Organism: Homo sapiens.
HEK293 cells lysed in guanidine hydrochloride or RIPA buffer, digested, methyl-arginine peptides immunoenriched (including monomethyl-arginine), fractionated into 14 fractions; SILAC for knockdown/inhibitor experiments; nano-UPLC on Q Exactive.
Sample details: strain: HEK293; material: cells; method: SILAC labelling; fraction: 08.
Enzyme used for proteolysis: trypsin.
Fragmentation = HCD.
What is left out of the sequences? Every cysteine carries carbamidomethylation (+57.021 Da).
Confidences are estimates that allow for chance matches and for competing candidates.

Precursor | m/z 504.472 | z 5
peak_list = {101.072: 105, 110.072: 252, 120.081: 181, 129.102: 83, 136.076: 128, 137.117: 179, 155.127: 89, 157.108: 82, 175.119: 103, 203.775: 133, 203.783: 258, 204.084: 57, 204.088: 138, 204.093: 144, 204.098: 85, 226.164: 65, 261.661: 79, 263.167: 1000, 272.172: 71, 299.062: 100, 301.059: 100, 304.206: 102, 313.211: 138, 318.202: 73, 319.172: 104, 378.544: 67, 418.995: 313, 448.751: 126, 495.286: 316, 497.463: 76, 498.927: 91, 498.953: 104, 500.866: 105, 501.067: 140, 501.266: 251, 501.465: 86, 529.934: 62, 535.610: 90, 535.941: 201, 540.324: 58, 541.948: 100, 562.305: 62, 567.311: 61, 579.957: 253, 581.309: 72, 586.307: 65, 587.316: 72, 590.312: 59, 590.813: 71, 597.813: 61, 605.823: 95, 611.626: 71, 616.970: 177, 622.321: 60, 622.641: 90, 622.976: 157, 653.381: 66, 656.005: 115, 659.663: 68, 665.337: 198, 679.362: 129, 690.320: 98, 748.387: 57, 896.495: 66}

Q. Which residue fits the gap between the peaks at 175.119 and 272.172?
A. A difference of 97.053 is observed; it matches proline (P), residue mass 97.053.

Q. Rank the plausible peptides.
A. RKPGTLQDQHFSQANREPRPR
ID confidence: 99%
Lower-ranked matches: none found

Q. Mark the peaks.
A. 175.119 is y1 | 272.172 is y2 | 263.167 is y4^2 | 562.305 is y9^2 | 605.823 is y10^2 | 679.362 is y11^2 | 498.927 is y12^3 | 579.957 is y14^3 | 622.641 is y15^3 | 540.324 is b5 | 896.495 is b8 | 448.751 is b8^2 | 581.309 is b10^2 | 622.321 is b16^3 | 665.337 is b17^3 | 157.108 is y1-H2O | 319.172 is y5-NH3^2 | 261.661 is b5-H2O^2 | 318.202 is b6-H2O^2 | 500.866 is prec-H2O^5 | 501.067 is prec-NH3^5 | 101.072 is immonium Q | 110.072 is immonium H | 120.081 is immonium F | 501.266 is prec-NH3^5 iso1 | 501.465 is prec-NH3^5 iso2 | 622.976 is y15^3 iso1

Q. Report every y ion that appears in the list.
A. y1, y2, y4, y9, y10, y11, y12, y14 and y15.

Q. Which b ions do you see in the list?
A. b5, b8, b10, b16 and b17.